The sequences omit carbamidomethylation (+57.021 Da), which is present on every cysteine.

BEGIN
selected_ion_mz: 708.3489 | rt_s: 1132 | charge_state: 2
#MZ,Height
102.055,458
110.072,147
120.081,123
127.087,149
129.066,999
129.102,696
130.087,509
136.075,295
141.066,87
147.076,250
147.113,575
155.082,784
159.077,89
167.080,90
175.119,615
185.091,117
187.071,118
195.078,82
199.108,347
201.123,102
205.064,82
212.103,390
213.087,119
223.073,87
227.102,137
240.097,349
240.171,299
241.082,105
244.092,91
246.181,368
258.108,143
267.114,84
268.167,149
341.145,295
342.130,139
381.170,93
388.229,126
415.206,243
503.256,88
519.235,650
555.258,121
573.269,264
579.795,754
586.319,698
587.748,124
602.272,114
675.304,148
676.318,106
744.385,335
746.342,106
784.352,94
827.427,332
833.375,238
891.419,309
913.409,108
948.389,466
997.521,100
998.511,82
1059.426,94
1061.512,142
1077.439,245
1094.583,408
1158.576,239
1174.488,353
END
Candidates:
#1 EQPGIM[Oxidation]GTPNEVK [0.99]
Chemical formula: C59H98N16O22S | Precursor error: +5.0 ppm | Intensity explained: 43% | Species: Phaeodactylum tricornutum | Observed mass: 1414.683 Da | Stretches of unproven order: E1-Q2, G4-I5, G7-T8, P9-E11
Annotated peaks: y1 +K (147.113) | y2 +V (246.181) | y5 +PNE (586.319) | y7 +GT (744.385) | y8 +M[Oxidation] (891.419) | y10 +GI (1061.512) | y11 +P (1158.576) | y11++ (579.795) | b2 +EQ (258.108) | y1-H2O (129.102) | y1-NH3 (130.087) | y8-CH4SO (827.427) | y11-CH4SO (1094.583) | b2-H2O (240.097) | b2-NH3 (241.082) | a1 (102.055) | int(PGI) (268.167) | int(PNE) (341.145) | int(PGIM[Oxidation]GT) (573.269)
Looks chimeric with: GALPEDSAGDDNVR [z=2] - b2 (129.066) | y1 (175.119) | y3 (388.229) | y4 (503.256) | y6 (675.304) | y7 (746.342) | y8 (833.375) | y10 (1077.439) | y11 (1174.488)

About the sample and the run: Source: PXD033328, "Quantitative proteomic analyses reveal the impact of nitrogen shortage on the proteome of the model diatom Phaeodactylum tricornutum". Sampled organism(s): Phaeodactylum tricornutum. Sample conditions: strain: Pt1 CCMP2561; material: cells; time: 7 days. Digested with trypsin. Spectra from Q Exactive HF, fragmentation method HCD.